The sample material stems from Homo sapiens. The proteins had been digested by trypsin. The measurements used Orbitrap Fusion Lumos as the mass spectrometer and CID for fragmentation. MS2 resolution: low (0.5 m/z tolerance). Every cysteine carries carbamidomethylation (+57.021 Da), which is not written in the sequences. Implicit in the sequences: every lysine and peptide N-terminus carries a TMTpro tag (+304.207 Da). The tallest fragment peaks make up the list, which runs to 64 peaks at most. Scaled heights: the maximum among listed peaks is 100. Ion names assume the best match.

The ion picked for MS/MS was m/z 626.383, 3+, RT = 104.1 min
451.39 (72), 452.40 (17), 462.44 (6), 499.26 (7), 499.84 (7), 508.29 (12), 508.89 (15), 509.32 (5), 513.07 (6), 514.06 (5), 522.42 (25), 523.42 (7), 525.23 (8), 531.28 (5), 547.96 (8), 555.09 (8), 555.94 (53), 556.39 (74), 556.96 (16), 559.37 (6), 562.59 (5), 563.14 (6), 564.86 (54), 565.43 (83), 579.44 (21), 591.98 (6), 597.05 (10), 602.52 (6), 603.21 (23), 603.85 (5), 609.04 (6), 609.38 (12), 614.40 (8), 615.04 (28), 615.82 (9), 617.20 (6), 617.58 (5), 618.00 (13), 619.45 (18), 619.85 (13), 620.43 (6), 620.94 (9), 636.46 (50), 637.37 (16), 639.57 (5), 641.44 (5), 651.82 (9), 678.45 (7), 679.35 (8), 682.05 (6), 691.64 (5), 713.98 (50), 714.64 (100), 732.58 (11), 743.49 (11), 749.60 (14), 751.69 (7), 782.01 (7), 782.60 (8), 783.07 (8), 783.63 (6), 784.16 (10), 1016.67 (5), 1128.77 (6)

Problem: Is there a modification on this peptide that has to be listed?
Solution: No.

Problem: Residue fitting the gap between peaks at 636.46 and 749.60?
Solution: The interval measures 113.14 and matches leucine or isoleucine (L/I), residue mass 113.08.

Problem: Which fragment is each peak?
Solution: 451.39 [y_1 +K], 522.42 [y_2 +A], 636.46 [y_3 +N], 749.60 [y_4 +I], 751.69 [b_4], 508.29 [b_6²⁺ +YT], 1128.77 [b_7 +L], 564.86 [b_7²⁺], 678.45 [b_9²⁺ +IN], 713.98 [b_10²⁺ +A], 619.45 [y_3-NH3], 732.58 [y_4-NH3], 555.94 [b_7-H2O²⁺], 452.40 [y_1 iso1], 523.42 [y_2 iso1], 637.37 [y_3 iso1]

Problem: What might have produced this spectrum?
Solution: LVAYYTLINAK
Probability correct: 99%

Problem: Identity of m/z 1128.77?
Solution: The m/z 1128.77 peak is b_7, meaning the first 7 residues (LVAYYTL), charge 1+.

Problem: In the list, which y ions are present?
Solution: y1, y2, y3 and y4.

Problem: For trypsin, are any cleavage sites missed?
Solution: No missed sites.